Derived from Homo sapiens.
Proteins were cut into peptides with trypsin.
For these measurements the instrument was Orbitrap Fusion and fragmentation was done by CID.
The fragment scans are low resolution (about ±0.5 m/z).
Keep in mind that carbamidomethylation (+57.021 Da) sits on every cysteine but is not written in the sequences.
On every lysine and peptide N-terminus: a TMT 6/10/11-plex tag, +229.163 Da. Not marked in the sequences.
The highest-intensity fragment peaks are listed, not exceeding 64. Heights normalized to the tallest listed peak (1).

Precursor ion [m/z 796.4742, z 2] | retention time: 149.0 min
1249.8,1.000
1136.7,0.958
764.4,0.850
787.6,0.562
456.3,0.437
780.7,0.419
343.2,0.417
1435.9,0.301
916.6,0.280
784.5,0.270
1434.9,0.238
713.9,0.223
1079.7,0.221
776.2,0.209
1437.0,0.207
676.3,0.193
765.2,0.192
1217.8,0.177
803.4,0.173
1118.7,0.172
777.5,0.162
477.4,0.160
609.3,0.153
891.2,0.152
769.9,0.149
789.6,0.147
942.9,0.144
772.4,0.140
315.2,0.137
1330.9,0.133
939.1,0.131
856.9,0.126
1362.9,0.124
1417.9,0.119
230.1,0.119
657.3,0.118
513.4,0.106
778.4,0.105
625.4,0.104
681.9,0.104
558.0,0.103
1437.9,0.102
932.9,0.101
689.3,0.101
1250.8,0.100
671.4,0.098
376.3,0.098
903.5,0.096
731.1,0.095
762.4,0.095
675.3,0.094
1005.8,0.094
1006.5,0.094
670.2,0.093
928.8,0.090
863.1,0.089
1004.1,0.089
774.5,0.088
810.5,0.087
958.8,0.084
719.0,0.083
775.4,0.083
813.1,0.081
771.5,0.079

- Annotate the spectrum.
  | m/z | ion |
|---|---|
| 1249.8 | y11 |
| 1136.7 | y10 |
| 787.6 | parent-H2O^2+ |
| 456.3 | b2 |
| 343.2 | b1 |
| 916.6 | y8 |
| 1079.7 | y9 |
| 676.3 | b4 |
| 1217.8 | b9 |
| 803.4 | y7 |
| 1118.7 | b8 |
| 789.6 | b5 |
| 315.2 | a1 |
| 1330.9 | b10 |
| 1417.9 | b11 |
| 513.4 | b3 |
| 625.4 | y11^2+ |
| 689.3 | y6 |
| 1250.8 | y11 iso1 |
| 671.4 | y6-H2O |
| 903.5 | b6 |
| 771.5 | b5-H2O |

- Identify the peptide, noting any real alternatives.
    ILGYLNTNVLSR: 99%

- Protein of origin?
  Sodium-dependent neutral amino acid transporter SLC6A17 (SLC6A17, Q9H1V8), residues 374 to 385.